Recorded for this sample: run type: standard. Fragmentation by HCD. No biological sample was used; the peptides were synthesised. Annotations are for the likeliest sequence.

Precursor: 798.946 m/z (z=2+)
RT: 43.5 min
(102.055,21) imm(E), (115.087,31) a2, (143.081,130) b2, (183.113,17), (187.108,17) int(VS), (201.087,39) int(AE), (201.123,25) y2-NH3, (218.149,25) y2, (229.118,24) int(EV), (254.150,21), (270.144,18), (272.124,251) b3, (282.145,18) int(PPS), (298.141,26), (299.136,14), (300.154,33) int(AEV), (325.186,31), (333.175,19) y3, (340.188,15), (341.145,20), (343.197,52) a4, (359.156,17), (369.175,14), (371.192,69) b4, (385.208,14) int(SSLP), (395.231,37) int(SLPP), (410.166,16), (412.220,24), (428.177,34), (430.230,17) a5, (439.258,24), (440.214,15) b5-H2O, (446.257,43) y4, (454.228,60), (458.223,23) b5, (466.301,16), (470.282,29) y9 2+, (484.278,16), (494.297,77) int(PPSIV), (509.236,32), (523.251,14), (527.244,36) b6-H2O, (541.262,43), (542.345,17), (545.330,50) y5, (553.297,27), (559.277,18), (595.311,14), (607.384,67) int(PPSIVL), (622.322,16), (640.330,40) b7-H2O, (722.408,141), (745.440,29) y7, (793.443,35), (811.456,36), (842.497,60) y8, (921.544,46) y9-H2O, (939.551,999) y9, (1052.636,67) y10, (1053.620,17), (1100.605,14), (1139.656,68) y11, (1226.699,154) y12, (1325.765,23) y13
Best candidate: AAEVSSLPPSIVLDAK (very strong, 99%)
Intensity explained: 77%
Bonds covered: 12 of 15
Precursor neutral mass: 1595.877 Da